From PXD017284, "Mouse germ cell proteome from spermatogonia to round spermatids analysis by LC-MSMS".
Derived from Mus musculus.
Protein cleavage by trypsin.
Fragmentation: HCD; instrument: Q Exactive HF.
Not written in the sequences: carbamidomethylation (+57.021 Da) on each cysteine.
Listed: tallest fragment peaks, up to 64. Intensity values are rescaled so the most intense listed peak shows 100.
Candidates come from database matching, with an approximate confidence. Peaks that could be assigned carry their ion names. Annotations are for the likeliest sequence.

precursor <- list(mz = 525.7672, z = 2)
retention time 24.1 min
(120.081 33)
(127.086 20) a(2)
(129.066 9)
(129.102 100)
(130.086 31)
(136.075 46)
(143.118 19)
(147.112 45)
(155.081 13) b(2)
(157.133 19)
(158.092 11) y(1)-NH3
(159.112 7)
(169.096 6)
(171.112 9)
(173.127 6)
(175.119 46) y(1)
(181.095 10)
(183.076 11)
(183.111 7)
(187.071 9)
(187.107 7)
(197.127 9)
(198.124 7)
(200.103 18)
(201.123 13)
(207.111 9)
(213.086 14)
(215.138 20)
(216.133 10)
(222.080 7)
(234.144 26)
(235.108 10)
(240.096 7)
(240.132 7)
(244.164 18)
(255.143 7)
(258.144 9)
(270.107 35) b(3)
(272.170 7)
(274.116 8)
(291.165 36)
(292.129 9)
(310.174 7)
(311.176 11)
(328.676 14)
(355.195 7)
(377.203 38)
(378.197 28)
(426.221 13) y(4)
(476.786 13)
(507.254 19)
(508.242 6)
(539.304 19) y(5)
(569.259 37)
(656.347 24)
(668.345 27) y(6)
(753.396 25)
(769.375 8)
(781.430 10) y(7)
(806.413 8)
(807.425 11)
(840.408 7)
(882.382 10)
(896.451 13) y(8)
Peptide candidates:
1. GPDIELGHGR (confidence 0.99)
Calculated mass: 1049.5254 Da
Explained intensity: 19%
Bonds covered: 6 of 9
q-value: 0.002
Observed mass: 1049.520 Da